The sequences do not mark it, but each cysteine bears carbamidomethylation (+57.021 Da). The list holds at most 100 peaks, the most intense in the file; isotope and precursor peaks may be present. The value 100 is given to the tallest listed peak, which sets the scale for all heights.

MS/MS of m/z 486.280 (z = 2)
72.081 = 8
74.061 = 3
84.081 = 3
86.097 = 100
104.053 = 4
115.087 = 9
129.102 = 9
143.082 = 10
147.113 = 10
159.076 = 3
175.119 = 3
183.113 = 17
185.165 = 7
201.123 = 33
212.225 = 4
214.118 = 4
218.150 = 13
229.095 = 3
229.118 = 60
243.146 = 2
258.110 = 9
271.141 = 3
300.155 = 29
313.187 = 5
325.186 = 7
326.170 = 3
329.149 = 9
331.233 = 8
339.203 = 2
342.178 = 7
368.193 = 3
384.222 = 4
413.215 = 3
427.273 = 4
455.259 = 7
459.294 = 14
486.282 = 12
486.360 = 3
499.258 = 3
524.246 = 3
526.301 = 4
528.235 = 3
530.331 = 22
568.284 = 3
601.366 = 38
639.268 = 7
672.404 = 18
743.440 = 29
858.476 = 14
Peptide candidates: {"LDAAAAGALAK": 0.99}
Modified residues: none; Calculated mass: 970.5447 Da; Intensity explained: 78%; Backbone bonds with an ion: 9 of 10; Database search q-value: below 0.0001; Observed mass: 970.545 Da; Order not fixed by the main ion series: G7-A8
Fragment ions: 84.081 = K-NH3 immonium, 86.097 = L/I immonium, 115.087 = int(AA-CO), 129.102 = y1-H2O, 143.082 = int(AA), 147.113 = y1, 201.123 = a2, 214.118 = int(AAA), 218.150 = y2, 229.118 = b2, 258.110 = int(DAA), 271.141 = int(AAAG), 300.155 = b3, 313.187 = int(AGAL), 331.233 = y3, 459.294 = y5, 486.282 = parent++, 530.331 = y6, 601.366 = y7, 672.404 = y8, 743.440 = y9, 858.476 = y10

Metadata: Organism: Microbacterium sp. Sample conditions: strain: Viu2A. Protein digestion was performed with trypsin. Instrument of acquisition: Q Exactive HF.